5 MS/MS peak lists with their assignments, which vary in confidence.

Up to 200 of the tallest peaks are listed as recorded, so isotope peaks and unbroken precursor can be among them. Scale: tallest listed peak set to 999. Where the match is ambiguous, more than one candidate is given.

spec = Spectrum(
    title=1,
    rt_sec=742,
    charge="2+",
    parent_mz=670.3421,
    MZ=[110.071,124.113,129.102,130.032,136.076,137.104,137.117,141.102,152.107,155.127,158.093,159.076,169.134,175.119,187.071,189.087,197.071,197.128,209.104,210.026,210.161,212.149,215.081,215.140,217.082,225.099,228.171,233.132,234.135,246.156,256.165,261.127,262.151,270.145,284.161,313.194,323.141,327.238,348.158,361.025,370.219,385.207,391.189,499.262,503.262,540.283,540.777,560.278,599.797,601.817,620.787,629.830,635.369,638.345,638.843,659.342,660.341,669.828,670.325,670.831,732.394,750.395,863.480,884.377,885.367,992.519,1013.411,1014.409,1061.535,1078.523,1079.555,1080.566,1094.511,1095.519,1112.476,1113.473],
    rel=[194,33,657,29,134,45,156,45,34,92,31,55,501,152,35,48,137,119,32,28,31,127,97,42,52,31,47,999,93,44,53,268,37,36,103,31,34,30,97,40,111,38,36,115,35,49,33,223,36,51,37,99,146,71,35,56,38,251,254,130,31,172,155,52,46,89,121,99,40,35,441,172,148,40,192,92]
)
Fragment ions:
* 233.132 = a2
* 1079.555 = y10
* 261.127 = b2
* 1080.566 = y10 13C
* 750.395 = y7
* 137.117 = y1-18
* 863.480 = y8
* 635.369 = y6
* 212.149 = y2
* 197.128 = b2-64
* 499.262 = y5
* 370.219 = y4
* 284.161 = b3-64
* 348.158 = b3
* 234.135 = a2 13C
* 155.127 = y1
* 992.519 = y9
* 638.345 = precursor-64^2+
* 540.283 = y10^2+
* 1061.535 = y10-18
* 638.843 = precursor-64^2+ 13C
* 313.194 = y3
Proposed peptides:
1. M(+15.99)ISEIDK(+8.01)EGTGK(+8.01) - confident, 99%

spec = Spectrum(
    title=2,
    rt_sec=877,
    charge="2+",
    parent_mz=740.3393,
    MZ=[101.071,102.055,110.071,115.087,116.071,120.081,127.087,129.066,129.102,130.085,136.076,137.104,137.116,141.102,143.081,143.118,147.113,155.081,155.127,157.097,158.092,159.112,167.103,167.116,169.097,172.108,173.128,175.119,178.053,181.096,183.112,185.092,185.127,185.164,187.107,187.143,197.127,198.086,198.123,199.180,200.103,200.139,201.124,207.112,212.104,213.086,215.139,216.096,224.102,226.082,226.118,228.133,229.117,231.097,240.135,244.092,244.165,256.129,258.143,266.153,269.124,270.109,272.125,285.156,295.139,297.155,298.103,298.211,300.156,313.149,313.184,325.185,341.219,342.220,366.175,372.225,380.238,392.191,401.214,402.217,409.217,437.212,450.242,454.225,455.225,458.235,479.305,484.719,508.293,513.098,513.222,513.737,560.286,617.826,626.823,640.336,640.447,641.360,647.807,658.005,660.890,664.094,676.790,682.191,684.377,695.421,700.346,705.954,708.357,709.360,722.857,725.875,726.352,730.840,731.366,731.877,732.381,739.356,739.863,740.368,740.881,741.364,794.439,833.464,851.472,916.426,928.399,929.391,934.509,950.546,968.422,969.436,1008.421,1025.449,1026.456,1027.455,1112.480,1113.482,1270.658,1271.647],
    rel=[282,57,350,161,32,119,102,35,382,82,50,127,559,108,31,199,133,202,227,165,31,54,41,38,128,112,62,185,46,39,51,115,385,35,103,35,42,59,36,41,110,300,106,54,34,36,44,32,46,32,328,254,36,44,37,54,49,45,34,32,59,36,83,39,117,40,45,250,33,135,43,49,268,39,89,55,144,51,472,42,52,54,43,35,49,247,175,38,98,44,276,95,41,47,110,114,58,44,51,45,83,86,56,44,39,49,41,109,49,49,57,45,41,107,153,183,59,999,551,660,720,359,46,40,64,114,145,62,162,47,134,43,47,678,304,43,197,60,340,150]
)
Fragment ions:
* 1025.449 = y8
* 401.214 = y3
* 1026.456 = y8 13C
* 1112.480 = y9
* 175.119 = y1
* 115.087 = a2
* 928.399 = y7
* 172.108 = a3
* 200.103 = b3
* 1113.482 = y9 13C
* 102.055 = E immonium
* 437.212 = b6-18
* 455.225 = b6
* 1008.421 = y8-17
* 1027.455 = y8 13C2
* 402.217 = y3 13C
* 297.155 = b4
* 143.081 = b2
* 158.092 = y1-17
Proposed peptides:
1. AAGPASPPEED(+57.02)PER - unlikely, 10%
2. AAGPASPPEEDPE(+57.02)R - unlikely, 10%
3. AAGPASPPE(+57.02)EDPER - unlikely, 10%
4. AAGPASPPEE(+57.02)DPER - unlikely, 10%
The peaks do not settle the modification site.

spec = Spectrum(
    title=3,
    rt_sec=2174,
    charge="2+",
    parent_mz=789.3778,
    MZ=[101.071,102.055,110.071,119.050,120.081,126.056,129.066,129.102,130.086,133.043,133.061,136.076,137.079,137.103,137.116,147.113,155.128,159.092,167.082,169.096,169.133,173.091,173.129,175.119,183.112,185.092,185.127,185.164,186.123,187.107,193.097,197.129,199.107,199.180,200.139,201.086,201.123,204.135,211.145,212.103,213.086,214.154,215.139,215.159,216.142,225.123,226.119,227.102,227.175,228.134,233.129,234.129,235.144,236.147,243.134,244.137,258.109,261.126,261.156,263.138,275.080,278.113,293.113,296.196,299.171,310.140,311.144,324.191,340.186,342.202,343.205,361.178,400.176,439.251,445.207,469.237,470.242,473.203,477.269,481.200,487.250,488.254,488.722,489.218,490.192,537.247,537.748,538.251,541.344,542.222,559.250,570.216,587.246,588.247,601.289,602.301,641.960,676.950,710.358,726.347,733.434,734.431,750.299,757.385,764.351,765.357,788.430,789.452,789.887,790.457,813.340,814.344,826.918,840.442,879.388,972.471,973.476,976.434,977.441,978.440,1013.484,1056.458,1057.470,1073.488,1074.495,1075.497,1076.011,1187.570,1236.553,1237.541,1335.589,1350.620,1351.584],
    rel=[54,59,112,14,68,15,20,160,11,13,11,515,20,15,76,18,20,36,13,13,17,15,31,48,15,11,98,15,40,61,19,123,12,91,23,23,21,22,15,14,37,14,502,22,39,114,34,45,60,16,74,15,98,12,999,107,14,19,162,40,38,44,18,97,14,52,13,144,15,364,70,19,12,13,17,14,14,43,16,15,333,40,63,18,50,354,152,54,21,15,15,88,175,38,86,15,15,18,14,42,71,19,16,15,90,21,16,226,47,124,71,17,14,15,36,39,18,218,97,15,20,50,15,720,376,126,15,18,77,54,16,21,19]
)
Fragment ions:
* 243.134 = b2
* 1073.488 = y9
* 136.076 = Y immonium
* 215.139 = a2
* 1074.495 = y9 13C
* 342.202 = b3
* 537.247 = y9^2+
* 487.250 = y4
* 976.434 = y8
* 587.246 = int PPDYN
* 129.102 = y1-18
* 537.748 = y9^2+ 13C
* 324.191 = b3-18
* 1075.497 = y9 13C2
* 225.123 = b2-18
* 244.137 = b2 13C
* 235.144 = int VY-28
* 977.441 = y8 13C
* 764.351 = y6
* 601.289 = y5
* 1236.553 = y10
* 343.205 = b3 13C
* 488.722 = y8^2+
* 187.107 = y2-17
* 102.055 = a1
* 538.251 = y9^2+ 13C2
* 310.140 = int PPD
* 490.192 = int PDYN
* 1056.458 = y9-17
* 278.113 = int YN
* 473.203 = int YPPD
* 186.123 = y2-18
* 263.138 = int VY
* 488.254 = y4 13C
* 216.142 = a2 13C
* 588.247 = int PPDYN 13C
* 213.086 = int PD
* 879.388 = y7
* 204.135 = y2
* 765.357 = y6 13C
* 137.079 = Y immonium 13C
* 147.113 = y1
* 978.440 = y8 13C2
* 1057.470 = y9-17 13C
* 469.237 = y4-18
* 212.103 = int NP
* 311.144 = int PPD 13C
* 236.147 = int VY-28 13C
* 185.092 = int PD-28
* 130.086 = y1-17
Proposed peptides:
1. ELVYPPDYNPE(+57.02)GK - likely, 65%
2. ELVYPPDYNPEGK(+57.02) - unlikely, 10%
The peaks do not settle the modification site.

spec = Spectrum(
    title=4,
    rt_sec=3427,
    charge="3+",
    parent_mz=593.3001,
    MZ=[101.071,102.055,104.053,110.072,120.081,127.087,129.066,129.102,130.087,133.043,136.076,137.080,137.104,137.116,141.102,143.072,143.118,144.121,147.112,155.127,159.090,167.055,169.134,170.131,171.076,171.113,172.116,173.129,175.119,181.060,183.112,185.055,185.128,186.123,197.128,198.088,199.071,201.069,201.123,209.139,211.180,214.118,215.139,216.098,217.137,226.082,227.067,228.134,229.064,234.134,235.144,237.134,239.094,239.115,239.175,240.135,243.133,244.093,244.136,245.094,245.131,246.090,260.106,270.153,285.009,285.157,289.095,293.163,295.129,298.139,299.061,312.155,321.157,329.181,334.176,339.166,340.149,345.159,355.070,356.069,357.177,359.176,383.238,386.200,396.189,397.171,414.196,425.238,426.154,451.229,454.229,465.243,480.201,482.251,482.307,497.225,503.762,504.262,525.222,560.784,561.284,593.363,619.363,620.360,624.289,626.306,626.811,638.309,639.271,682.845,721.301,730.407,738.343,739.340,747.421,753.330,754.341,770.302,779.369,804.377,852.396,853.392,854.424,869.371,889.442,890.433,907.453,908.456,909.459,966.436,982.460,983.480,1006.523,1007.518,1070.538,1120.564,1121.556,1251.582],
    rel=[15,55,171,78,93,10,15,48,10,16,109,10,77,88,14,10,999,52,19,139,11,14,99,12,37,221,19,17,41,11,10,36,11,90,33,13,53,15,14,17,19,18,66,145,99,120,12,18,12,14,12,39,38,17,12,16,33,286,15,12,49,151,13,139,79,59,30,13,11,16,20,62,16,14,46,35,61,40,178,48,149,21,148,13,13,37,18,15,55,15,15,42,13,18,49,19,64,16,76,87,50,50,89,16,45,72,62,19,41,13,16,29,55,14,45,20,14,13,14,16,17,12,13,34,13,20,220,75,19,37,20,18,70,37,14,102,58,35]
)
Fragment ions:
* 143.118 = a2
* 244.093 = int NE
* 171.113 = b2
* 907.453 = y7
* 104.053 = M immonium
* 246.090 = int MN
* 357.177 = int LNE
* 383.238 = y3
* 216.098 = int NE-28
* 155.127 = y1
* 270.153 = y2
* 226.082 = int NE-18
* 1120.564 = y9
* 217.137 = int LM-28
* 186.123 = int NV-28
* 619.363 = y5
* 137.116 = y1-18
* 560.784 = y9^2+
* 110.072 = H immonium
* 525.222 = int VC(+57.02)QH
* 908.456 = y7 13C
* 626.306 = y10^2+
* 1006.523 = y8
* 215.139 = int EL-28
* 503.762 = y8^2+
* 626.811 = y10^2+ 13C
* 285.157 = b3
* 102.055 = E immonium
* 426.154 = int C(+57.02)QH
* 144.121 = a2 13C
* 561.284 = y9^2+ 13C
* 245.131 = int LM
* 482.307 = y4
* 747.421 = y6
* 465.243 = int HVLD
* 345.159 = int MNV
* 237.134 = int HV
* 1007.518 = y8 13C
* 397.171 = b4-17
* 339.166 = int LNE-18
* 243.133 = int EL
* 289.095 = int C(+57.02)Q
* 359.176 = int LMN
* 890.433 = y7-17
* 172.116 = b2 13C
* 909.459 = y7 13C2
* 214.118 = int NV
* 414.196 = b4
* 228.134 = int LN
* 209.139 = int HV-28
* 504.262 = y8^2+ 13C
* 620.360 = y5 13C
* 133.043 = C(cam) immonium
* 101.071 = Q immonium
* 454.229 = y7^2+
* 260.106 = int VC(+57.02)
* 396.189 = b4-18
* 682.845 = y11^2+
* 889.442 = y7-18
* 386.200 = a4
* 245.094 = int NE 13C
Proposed peptides:
1. GLNELMNVC(+57.02)QHVLDK(+8.01) - confident, 99%

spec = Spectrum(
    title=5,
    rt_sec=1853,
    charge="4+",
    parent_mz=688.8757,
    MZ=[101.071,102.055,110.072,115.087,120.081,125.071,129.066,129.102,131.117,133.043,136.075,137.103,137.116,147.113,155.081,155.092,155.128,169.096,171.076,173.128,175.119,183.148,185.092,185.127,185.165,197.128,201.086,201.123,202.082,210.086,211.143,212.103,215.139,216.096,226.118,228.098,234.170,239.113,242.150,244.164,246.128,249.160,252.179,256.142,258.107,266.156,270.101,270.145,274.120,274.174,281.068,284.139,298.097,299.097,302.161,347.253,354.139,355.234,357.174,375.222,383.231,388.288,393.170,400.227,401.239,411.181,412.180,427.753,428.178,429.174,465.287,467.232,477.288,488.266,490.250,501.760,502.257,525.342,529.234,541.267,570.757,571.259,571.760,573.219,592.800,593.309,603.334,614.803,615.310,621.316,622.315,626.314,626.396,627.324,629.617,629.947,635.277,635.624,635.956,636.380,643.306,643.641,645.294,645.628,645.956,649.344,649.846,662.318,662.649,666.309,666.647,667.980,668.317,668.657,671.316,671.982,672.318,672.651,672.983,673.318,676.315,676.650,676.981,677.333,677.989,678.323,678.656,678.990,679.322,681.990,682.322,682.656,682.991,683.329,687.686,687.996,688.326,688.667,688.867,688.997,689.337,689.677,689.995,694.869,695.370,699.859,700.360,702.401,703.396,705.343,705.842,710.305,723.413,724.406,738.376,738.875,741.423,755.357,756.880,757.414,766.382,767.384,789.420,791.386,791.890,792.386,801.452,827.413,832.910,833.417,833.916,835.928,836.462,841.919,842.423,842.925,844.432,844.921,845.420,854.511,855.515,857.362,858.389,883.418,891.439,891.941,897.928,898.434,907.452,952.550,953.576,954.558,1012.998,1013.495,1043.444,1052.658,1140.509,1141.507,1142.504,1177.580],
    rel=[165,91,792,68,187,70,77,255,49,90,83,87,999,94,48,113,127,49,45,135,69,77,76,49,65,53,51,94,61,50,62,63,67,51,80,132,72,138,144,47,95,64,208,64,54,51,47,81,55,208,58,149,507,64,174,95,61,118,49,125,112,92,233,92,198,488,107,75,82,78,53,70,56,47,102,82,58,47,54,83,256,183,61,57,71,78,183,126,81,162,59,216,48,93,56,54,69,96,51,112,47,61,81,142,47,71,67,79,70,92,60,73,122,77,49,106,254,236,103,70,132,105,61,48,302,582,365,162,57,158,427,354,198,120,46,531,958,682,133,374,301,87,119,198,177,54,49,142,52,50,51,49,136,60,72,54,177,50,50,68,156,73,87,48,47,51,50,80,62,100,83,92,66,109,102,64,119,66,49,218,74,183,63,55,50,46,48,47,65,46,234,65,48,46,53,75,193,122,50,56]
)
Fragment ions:
* 137.116 = y1-18
* 110.072 = H immonium
* 298.097 = b2
* 411.181 = b3
* 953.576 = y8
* 393.170 = b3-18
* 854.511 = y7
* 252.179 = y2
* 741.423 = y6
* 302.161 = b5-18^2+
* 621.316 = b5
* 723.413 = y6-18
* 155.128 = y1
* 375.222 = int THK(+8.01)
* 841.919 = b15-18^2+
* 490.250 = int DTHK(+8.01)
* 842.423 = b15-18^2+ 13C
* 347.253 = int PLK(+8.01)
* 388.288 = y3
* 102.055 = E immonium
* 133.043 = C(cam) immonium
* 428.178 = int PSNE
* 427.753 = y7^2+
* 855.515 = y7 13C
* 234.170 = y2-18
* 592.800 = b10^2+
* 649.344 = b11^2+
* 649.846 = b11^2+ 13C
* 836.462 = b7-18
* 842.925 = b15-18^2+ 13C2
* 299.097 = b2 13C
* 354.139 = int DTH
* 622.315 = b5 13C
* 477.288 = y8^2+
* 699.859 = b12^2+
* 756.880 = b13^2+
* 357.174 = int NEL
* 700.360 = b12^2+ 13C
* 626.396 = y5
* 525.342 = y4
* 270.101 = a2
Proposed peptides:
1. HC(+57.02)IPLK(+8.01)PSNELTNSTVVIDTHK(+8.01)PK(+8.01) - confident, 99%

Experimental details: The sample comes from Homo sapiens. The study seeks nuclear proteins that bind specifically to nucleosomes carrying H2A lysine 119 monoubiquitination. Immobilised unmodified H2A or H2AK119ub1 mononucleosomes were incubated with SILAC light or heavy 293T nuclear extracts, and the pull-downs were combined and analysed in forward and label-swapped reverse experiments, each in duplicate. Conditions of this sample: strain: HEK293T; material: nuclear extract pull-down; extract: mononucleosome pull-down, in-gel digest; bait: H2AK119ub1 mononucleosome and unmodified H2A mononucleosome mixed. The proteins had been digested by trypsin. Spectra from Q Exactive, fragmentation method HCD.